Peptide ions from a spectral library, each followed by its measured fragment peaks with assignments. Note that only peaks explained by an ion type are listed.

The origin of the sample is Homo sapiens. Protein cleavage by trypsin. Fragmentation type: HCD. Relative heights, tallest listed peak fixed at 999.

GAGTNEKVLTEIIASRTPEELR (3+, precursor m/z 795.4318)
175.119 467 [y(1)]
186.088 93 [b(3)]
244.093 110 [int NE]
288.202 417 [y(2)]
384.151 83 [b(5)-NH3]
417.244 114 [y(3)]
513.195 86 [b(6)-NH3]
642.865 269 [y(11)++]
658.318 89 [b(7)]
707.389 98 [y(12)++]
707.890 111 [y(12)++ isotope]
752.744 225 [y(20)+++]
757.382 117 [b(8)]
757.911 450 [y(13)++]
789.425 354 [prec-H2O+++]
814.453 946 [y(14)++]
863.986 999 [y(15)++]
928.033 726 [y(16)++]
992.553 353 [y(17)++]
1041.063 215 [y(18)-NH3++]
1041.533 168 [y(9)-NH3]
1049.045 83 [b(20)++]
1049.576 444 [y(18)++]
1154.608 113 [y(10)-NH3]
Probability: 99%

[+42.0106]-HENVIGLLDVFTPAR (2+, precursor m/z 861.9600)
110.071 85 [immonium H]
120.081 62 [immonium F]
152.082 64 [a(1)]
175.119 72 [y(1)]
201.123 104 [int LD-CO]
229.117 76 [int LD]
291.108 999 [b(2)-H2O]
309.118 43 [b(2)]
326.182 69 [y(3)-NH3]
342.203 109 [int LLD]
343.208 124 [y(3)]
405.151 407 [b(3)-H2O]
423.162 34 [b(3)]
444.257 60 [y(4)]
504.219 431 [b(4)-H2O]
522.230 47 [b(4)]
591.325 96 [y(5)]
617.303 234 [b(5)-H2O]
635.315 30 [b(5)]
674.319 86 [b(6)-H2O]
690.392 318 [y(6)]
787.405 67 [b(7)-H2O]
805.414 138 [b(7)]
852.955 942 [prec-H2O++]
918.500 163 [b(8)]
1015.523 101 [b(9)-H2O]
1031.586 76 [y(9)]
1088.607 601 [y(10)]
1201.701 443 [y(11)]
1300.758 165 [y(12)]
1397.785 47 [y(13)-NH3]
1414.805 799 [y(13)]
1543.848 30 [y(14)]
Probability: 99%

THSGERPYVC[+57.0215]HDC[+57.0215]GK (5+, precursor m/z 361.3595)
110.072 453 [immonium H]
129.102 342 [y(1)-H2O]
130.086 125 [y(1)-NH3]
133.043 154 [immonium C(cam)]
136.076 558 [immonium Y]
147.113 197 [y(1)]
187.108 780 [y(2)-NH3]
204.134 141 [y(2)]
221.104 105 [b(2)-H2O]
239.114 320 [b(2)]
308.629 171 [y(5)++]
325.653 109 [b(6)-H2O++]
334.659 184 [b(6)++]
364.164 214 [y(3)]
374.180 158 [b(7)-H2O++]
379.638 174 [y(6)-H2O++]
380.130 312 [y(6)-NH3++]
383.185 261 [b(7)++]
388.644 999 [y(6)++]
413.124 93 [int C[+57.0215]HD]
431.194 80 [y(10)+++]
438.178 248 [y(7)++]
455.711 388 [b(8)-H2O++]
464.717 543 [b(8)++]
474.208 98 [y(11)+++]
479.192 326 [y(4)]
493.215 104 [y(12)+++]
616.251 290 [y(5)]
776.283 90 [y(6)]
Probability: 99%

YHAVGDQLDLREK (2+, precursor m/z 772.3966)
101.072 23 [immonium Q]
110.072 216 [immonium H]
136.076 180 [immonium Y]
209.104 97 [int HA]
273.135 229 [a(2)]
301.130 999 [b(2)]
354.156 22 [b(3)-H2O]
372.167 624 [b(3)]
386.171 263 [b(7)++]
432.258 24 [y(3)]
443.241 58 [a(4)]
471.237 107 [b(4)]
545.341 411 [y(4)]
622.337 67 [y(11)++]
643.279 25 [b(6)]
660.368 60 [y(5)]
690.866 274 [y(12)++]
901.510 253 [y(7)]
999.453 88 [b(9)]
1016.537 67 [y(8)]
1073.560 523 [y(9)]
1172.627 481 [y(10)]
1226.631 22 [y(11)-NH3]
1243.666 932 [y(11)]
Probability: 99%

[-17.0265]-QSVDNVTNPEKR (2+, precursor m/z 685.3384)
171.076 41 [a(2)]
175.119 310 [y(1)]
186.123 88 [int NV-CO]
202.082 42 [int DN-CO]
214.119 41 [int NV]
215.103 59 [int VD]
227.102 49 [int PE]
230.077 155 [int DN]
240.134 52 [int EK-H2O]
258.145 44 [int EK]
270.145 79 [a(3)]
280.129 112 [b(3)-H2O]
298.140 81 [b(3)]
303.213 180 [y(2)]
329.145 106 [int VDN]
395.156 45 [b(4)-H2O]
413.166 231 [b(4)]
479.258 64 [y(8)++]
499.211 54 [a(5)]
512.281 80 [y(4)-NH3]
527.209 143 [b(5)]
529.308 500 [y(4)]
536.771 64 [y(9)++]
626.277 180 [b(6)]
626.325 66 [y(5)-NH3]
643.351 316 [y(5)]
676.337 71 [prec-H2O++]
676.835 84 [prec-H2O++ isotope]
710.299 49 [b(7)-NH3]
727.320 39 [b(7)]
727.372 81 [y(6)-NH3]
744.399 999 [y(6)]
843.467 270 [y(7)]
940.488 73 [y(8)-NH3]
957.510 153 [y(8)]
1055.511 56 [y(9)-NH3]
1072.537 114 [y(9)]
1154.572 64 [y(10)-NH3]
Probability: 99%

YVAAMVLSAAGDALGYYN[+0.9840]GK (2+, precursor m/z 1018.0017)
129.103 163 [y(1)-H2O]
130.087 82 [y(1)-NH3]
136.076 812 [immonium Y]
147.113 81 [y(1)]
186.125 81 [y(2)-H2O]
204.136 756 [y(2)]
235.146 783 [a(2)]
242.151 162 [int VAA]
263.140 751 [b(2)]
274.124 494 [int AAM]
301.154 389 [y(3)-H2O]
302.153 138 [int AMV]
319.163 540 [y(3)]
334.178 840 [b(3)]
344.200 109 [int MVL]
373.192 515 [int VAAM]
377.220 204 [a(4)]
405.216 501 [b(4)]
415.239 118 [int AMVL]
464.219 129 [y(4)-H2O]
482.230 903 [y(4)]
536.258 206 [b(5)]
635.321 163 [b(6)]
645.290 129 [y(5)]
702.315 999 [y(6)]
815.399 446 [y(7)]
886.447 405 [y(8)]
1001.448 156 [y(9)]
1058.488 770 [y(10)]
1129.533 788 [y(11)]
1200.546 232 [y(12)]
1287.593 553 [y(13)]
1400.691 403 [y(14)]
Probability: 99%